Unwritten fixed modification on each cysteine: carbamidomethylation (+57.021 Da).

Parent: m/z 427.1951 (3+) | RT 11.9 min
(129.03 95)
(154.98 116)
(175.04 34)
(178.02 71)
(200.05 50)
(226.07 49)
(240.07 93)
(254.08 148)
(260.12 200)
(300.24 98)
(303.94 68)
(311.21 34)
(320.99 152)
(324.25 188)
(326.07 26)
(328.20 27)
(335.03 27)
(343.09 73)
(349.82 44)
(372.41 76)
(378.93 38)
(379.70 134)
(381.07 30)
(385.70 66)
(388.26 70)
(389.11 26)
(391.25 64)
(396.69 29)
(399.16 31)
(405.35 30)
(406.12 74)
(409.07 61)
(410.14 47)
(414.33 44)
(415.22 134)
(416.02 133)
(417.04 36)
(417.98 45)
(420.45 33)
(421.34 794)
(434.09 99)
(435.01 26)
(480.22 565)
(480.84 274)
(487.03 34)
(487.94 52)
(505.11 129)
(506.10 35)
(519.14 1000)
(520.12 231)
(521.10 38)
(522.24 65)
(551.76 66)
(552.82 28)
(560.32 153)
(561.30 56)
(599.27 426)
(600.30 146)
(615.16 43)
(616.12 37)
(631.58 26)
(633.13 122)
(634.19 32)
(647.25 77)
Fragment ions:
175.04  y1
260.12  y4^2+
320.99  b2
324.25  y5^2+
335.03  y2
381.07  b6^2+
406.12  a3
421.34  precursor-H2O^3+
434.09  b3
435.01  b3 isotope
480.22  y8^2+
505.11  b4
506.10  b4 isotope
519.14  y4
520.12  y4 isotope
560.32  y9^2+
633.13  b5
634.19  b5 isotope
647.25  y5
Possible identities: {"CCIAQKPSCR": "99%"}
Modified residues: only the fixed ones | Chemical formula: C49H86N18O16S3 | Share of listed intensity explained: 54%

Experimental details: Spectra were acquired by CID fragmentation; the instrument was Orbitrap Fusion ETD. Expect fragment mass errors of up to 0.5 m/z. The peptides are synthetic standards.